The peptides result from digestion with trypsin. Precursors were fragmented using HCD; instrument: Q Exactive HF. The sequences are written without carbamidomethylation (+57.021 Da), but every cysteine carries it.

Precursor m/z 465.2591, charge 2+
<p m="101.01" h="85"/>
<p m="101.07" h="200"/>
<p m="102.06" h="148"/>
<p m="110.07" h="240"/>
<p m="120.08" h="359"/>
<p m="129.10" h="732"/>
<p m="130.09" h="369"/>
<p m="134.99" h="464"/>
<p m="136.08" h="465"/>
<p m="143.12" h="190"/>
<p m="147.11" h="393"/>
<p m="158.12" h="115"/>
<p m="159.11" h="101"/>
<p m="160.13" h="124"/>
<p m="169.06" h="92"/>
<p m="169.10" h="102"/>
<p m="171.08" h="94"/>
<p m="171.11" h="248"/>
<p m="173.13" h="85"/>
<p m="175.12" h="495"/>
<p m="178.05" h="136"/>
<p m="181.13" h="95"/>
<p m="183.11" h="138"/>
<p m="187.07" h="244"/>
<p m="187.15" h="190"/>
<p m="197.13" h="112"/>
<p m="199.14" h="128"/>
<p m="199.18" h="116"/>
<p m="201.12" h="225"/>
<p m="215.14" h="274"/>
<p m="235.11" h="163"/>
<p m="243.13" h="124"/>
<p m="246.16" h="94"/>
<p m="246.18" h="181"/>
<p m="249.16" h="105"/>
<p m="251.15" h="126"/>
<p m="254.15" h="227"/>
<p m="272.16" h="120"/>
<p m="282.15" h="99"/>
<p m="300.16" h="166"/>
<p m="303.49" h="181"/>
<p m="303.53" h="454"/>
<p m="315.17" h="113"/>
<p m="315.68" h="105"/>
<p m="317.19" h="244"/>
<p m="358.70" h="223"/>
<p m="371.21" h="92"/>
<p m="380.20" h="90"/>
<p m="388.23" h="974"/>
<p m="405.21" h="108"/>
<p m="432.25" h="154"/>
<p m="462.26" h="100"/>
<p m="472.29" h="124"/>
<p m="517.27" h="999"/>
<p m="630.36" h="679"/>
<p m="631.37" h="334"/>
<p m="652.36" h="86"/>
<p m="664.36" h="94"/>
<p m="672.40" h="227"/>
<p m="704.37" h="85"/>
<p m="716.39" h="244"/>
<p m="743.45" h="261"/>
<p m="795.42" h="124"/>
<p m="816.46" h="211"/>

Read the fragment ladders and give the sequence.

The precursor sits at m/z 465.2591 with charge 2+, so the neutral mass is 928.504 Da.

y ladder, read from the C-terminal end, beginning with water plus a proton (19.018):
y1 175.12: +156.10 = R
y2 246.16: +71.04 = A
y3 317.19: +71.03 = A
y4 388.23: +71.04 = A
y5 517.27: +129.04 = E
y6 630.36: +113.09 = L/I
y7 743.45: +113.09 = L/I
End of the y ladder to MH+: 186.06 = perhaps W, or A + D, or E + G (order unknown)

The b ions, taken from the N-terminus, build up from a proton (1.007):
b? 187.07: +186.06 = perhaps W, or A + D, or E + G (order unknown)
b? 300.16: +113.09 = L/I

Putting the steps together: (186.06 Da)LLEAAAR. This is not a full sequence. L is written for L/I.

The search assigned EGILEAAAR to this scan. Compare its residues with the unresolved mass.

EG weighs 186.064, for the gap of 186.06.
Its calculated mass is 928.498 Da, and the precursor gives 928.504.

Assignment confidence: 99%
Interpreted peaks:
- 102.06: a1
- 169.06: b2-H2O
- 175.12: y1
- 187.07: b2
- 246.16: y2
- 272.16: a3
- 282.15: b3-H2O
- 300.16: b3
- 315.68: y6^2
- 317.19: y3
- 371.21: y4-NH3
- 388.23: y4
- 517.27: y5
- 630.36: y6
- 743.45: y7